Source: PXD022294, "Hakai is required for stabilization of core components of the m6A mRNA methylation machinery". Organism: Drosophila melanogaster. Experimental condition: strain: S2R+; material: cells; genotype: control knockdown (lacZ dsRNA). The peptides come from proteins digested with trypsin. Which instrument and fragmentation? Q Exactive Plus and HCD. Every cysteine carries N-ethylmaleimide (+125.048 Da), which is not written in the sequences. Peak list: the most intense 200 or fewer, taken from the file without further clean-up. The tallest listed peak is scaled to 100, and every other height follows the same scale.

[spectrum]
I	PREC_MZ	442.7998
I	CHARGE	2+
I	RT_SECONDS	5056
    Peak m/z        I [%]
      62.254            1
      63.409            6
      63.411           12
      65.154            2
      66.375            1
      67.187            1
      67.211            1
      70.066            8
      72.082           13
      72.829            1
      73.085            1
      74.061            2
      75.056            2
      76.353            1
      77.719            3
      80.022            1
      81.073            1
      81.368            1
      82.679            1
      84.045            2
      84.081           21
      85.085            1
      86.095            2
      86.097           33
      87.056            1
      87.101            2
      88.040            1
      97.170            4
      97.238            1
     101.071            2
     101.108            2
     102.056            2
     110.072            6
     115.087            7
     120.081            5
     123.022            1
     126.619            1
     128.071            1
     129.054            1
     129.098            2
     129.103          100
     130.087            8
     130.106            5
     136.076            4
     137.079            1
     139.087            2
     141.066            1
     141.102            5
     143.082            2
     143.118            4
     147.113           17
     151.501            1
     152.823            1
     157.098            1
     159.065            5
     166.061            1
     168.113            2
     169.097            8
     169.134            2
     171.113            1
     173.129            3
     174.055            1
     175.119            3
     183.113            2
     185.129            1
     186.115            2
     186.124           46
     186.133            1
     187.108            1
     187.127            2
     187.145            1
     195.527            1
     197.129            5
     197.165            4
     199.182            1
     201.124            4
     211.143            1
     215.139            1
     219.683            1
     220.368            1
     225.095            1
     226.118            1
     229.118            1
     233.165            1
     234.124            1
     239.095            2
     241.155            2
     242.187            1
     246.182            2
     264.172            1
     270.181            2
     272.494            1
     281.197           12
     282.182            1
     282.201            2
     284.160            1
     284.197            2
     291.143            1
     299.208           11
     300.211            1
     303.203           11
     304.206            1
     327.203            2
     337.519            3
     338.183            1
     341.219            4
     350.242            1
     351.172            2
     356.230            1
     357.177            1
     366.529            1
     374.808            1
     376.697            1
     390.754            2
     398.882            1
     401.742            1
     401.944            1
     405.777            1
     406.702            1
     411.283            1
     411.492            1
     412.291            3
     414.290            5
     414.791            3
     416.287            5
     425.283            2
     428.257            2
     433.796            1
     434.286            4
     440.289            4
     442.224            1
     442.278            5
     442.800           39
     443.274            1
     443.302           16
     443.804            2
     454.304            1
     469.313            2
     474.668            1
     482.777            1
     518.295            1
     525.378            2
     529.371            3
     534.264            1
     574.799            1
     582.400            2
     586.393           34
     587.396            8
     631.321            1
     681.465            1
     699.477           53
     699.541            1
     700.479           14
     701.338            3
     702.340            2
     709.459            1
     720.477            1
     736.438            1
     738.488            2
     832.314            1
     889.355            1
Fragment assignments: y1 +K at 147.113 | y2 +V at 246.182 | y3 +G at 303.203 | y4 +I at 416.287 | y5 +L at 529.371 | y6 +G at 586.393 | y7 +L at 699.477 | y7++ at 350.242 | y8++ +K at 414.290 | b2 +GK at 186.124 | b3 +L at 299.208 | b4 +G at 356.230 | b5 +L at 469.313 | b6 +I at 582.400 | b8 +GV at 738.488 | y1-H2O at 129.103 | y1-NH3 at 130.087 | y8-NH3++ at 405.777 | b2-H2O at 168.113 | b2-NH3 at 169.097 | b3-H2O at 281.197 | b3-NH3 at 282.182 | b8-H2O at 720.477 | prec-H2O++ at 433.796 | prec-NH3++ at 434.286 | prec++ at 442.800 | internal LG-CO at 143.118 | internal GV at 157.098 | internal LG at 171.113 | internal KL at 242.187 | internal IGV at 270.181 | internal LGL at 284.197 | internal GLIG at 341.219 | internal KLGL at 412.291 | immonium V at 72.082 | immonium K-NH3 at 84.081 | immonium L/I at 86.097 | immonium K at 101.108 | immonium V isotope at 73.085 | immonium K-NH3 isotope at 85.085 | immonium L/I isotope at 87.101 | y1-H2O isotope at 130.106 | b2 isotope at 187.127 | b3-H2O isotope at 282.201 | b3 isotope at 300.211 | y3 isotope at 304.206 | y8++ isotope at 414.791 | prec++ isotope at 443.302 | prec++ 2nd isotope at 443.804 | y6 isotope at 587.396 | y7 isotope at 700.479
Putative IDs:
1) GKLGLIGVK - 99%
Mods: none
Chemical formula: C41H77N11O10
Theoretical neutral mass: 883.5855 Da
Error: -0.5 ppm
Backbone bonds with an ion: 8 of 8
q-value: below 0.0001
Order taken from the database: none